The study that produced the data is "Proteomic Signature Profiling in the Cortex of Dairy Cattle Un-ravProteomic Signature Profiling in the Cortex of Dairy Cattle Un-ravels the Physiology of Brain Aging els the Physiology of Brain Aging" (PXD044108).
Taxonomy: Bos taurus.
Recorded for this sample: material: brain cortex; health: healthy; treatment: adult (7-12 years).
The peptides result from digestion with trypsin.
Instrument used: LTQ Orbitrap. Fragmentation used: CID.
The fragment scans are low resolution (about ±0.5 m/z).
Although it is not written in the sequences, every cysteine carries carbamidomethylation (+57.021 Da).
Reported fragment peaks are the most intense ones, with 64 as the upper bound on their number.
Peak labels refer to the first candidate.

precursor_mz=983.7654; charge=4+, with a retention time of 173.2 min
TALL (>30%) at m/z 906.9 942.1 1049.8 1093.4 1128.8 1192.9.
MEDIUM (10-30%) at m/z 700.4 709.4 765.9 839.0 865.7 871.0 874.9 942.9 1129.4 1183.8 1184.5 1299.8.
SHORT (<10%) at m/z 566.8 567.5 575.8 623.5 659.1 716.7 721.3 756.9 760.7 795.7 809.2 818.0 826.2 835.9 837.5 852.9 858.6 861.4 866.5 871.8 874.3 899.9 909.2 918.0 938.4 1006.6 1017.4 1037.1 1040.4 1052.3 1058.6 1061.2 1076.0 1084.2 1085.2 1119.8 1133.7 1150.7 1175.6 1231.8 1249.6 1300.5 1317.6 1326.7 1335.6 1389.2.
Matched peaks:
| m/z | ion |
|---|---|
| 858.6 | y8 |
| 1326.7 | y13 |
| 835.9 | y16++ |
| 871.0 | y17++ |
| 906.9 | y18++ |
| 942.1 | y19++ |
| 1049.8 | y21++ |
| 700.4 | y21+++ |
| 1093.4 | y22++ |
| 1128.8 | y23++ |
| 1192.9 | y24++ |
| 1299.8 | y26++ |
| 837.5 | b7 |
| 1150.7 | b10 |
| 575.8 | b10++ |
| 839.0 | b15++ |
| 874.9 | b16++ |
| 1061.2 | b20++ |
| 1183.8 | y24-H2O++ |
| 1317.6 | b12-NH3 |
Best hit: QVHDEEVAELLATLQASSQAAAEVDVAVAKPDLSSALR
Estimated confidence: 0.99
Modifications: none | Share of listed intensity explained: 58% | Bond coverage: 13 of 37 | Protein's organism: Bos taurus | Neutral mass: 3931.032 Da